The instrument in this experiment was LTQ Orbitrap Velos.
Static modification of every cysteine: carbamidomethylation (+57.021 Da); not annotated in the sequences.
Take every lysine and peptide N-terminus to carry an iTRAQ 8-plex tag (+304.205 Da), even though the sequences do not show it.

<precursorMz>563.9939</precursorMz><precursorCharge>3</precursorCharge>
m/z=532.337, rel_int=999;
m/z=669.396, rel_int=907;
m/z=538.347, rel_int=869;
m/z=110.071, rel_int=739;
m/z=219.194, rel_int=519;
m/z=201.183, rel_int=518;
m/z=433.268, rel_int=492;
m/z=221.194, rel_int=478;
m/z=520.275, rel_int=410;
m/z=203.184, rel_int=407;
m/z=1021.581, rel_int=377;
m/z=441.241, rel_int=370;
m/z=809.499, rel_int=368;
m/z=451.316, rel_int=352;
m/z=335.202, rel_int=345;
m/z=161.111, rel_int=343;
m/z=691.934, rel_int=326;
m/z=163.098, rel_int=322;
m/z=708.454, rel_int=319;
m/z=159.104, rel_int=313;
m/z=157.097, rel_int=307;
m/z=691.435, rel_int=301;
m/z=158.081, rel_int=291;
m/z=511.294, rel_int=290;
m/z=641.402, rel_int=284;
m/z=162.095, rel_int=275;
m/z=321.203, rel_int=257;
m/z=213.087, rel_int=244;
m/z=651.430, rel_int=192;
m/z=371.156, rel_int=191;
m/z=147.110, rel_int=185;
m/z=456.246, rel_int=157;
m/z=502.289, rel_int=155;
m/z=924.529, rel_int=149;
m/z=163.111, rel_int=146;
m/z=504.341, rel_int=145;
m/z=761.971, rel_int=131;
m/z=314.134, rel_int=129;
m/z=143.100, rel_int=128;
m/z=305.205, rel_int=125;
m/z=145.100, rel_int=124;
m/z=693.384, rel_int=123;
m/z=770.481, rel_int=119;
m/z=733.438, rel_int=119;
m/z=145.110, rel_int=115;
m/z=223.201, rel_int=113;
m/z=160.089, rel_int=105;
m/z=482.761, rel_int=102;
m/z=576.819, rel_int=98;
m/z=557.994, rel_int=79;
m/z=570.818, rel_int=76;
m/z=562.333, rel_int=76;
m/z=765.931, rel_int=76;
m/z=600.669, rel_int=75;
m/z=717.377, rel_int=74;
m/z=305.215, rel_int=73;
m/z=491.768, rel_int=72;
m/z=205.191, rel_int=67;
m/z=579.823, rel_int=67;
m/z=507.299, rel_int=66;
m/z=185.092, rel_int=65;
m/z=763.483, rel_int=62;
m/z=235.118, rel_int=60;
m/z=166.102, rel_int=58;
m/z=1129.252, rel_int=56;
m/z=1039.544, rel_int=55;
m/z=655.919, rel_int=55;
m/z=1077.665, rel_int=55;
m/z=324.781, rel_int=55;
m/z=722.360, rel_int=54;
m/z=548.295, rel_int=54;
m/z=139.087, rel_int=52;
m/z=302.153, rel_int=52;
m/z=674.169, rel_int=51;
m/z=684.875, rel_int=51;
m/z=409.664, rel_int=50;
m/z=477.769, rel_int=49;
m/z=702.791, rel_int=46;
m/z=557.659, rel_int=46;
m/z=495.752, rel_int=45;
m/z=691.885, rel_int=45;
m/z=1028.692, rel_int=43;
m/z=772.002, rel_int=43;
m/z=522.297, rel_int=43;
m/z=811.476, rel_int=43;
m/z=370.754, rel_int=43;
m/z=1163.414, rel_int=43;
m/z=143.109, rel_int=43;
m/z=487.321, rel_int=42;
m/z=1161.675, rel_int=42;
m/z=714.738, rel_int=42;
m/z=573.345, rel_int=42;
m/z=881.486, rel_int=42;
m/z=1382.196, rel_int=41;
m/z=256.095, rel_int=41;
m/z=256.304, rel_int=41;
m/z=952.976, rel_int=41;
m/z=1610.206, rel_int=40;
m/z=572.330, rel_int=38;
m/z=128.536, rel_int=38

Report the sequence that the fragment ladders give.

Precursor neutral mass is 1688.960 Da (m/z 563.9939, charge state 3+).

y series, read from the C-terminus, starting from water plus a proton (19.018):
y1 451.316: +432.298 = K(+304.21)
y2 538.347: +87.031 = S
y3 651.430: +113.083 = L/I
y4 708.454: +57.024 = G
y5 809.499: +101.045 = T
y6 924.529: +115.030 = D
y7 1021.581: +97.052 = P
Mass difference, last y ion to MH+: 668.39 = unidentified residues

b ladder, read from the N-terminal end, beginning with a proton (1.007):
b1 433.268: +432.261 = Q with the terminal +304.21
b2 532.337: +99.069 = V
b3 669.396: +137.059 = H
b 1039.544: +370.148 = unidentified residues
Delta mass, final b ion to full peptide (MH+ minus water): 632.41 = unidentified residues

We match the spectrum to QVHPDTGISK, calculated mass 1688.967 Da. Caveat: nothing in these steps tells L from I.

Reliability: very strong
Interpreted peaks:
110.071	imm(H)
185.092	internal PD-CO
213.087	internal PD
235.118	internal HP
305.215	tag ion
314.134	internal PDT
335.202	b3^2+
371.156	internal PDTG
433.268	b1
441.241	b5^2+
451.316	y1
482.761	b6-H2O^2+
491.768	b6^2+
502.289	y7-H2O^2+
504.341	a2
511.294	y7^2+
520.275	b7^2+
532.337	b2
538.347	y2
557.994	precursor-H2O^3+
570.818	y8-H2O^2+
576.819	b8^2+
579.823	y8^2+
641.402	a3
651.430	y3
669.396	b3
691.435	y4-NH3
708.454	y4
809.499	y5
924.529	y6
1021.581	y7
1039.544	b7